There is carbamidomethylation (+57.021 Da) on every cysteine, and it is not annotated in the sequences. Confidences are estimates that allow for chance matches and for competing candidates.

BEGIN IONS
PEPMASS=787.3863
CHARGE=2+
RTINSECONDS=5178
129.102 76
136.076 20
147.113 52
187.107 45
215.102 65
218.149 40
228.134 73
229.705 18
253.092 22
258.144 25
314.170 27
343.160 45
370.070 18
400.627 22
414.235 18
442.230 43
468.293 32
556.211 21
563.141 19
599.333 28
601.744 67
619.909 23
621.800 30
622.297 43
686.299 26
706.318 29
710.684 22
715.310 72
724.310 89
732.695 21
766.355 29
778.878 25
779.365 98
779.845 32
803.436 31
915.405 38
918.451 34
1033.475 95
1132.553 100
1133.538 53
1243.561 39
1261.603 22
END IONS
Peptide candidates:
#1 VDVQVDDGFMHIAK 99%
Chemical formula: C69H108N18O22S; Theoretical neutral mass: 1572.7606 Da; Precursor mass error: -1.6 ppm; Share of listed intensity explained: 50%; Bond coverage: 9 of 13; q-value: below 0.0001; Residues the ladder does not order: V1-D2, D7-F9, H11-I12
Interpreted peaks: 129.102 y1-H2O | 147.113 y1 | 187.107 a2 | 215.102 b2 | 218.149 y2 | 228.134 internal VQ | 314.170 b3 | 343.160 internal DVQ | 414.235 a4 | 442.230 b4 | 468.293 y4 | 599.333 y5 | 621.800 y11-H2O 2+ | 622.297 y11-NH3 2+ | 778.878 parent-NH3 2+ | 918.451 y8 | 1033.475 y9 | 1132.553 y10

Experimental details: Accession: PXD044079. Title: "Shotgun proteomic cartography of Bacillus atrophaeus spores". The sample comes from Bacillus atrophaeus ATCC 9372. Experimental condition: strain: ATCC 9372; material: spores; extract: SDS-PAGE single band, trypsin digest. For digestion, trypsin was used. Acquisition was done on Q Exactive HF.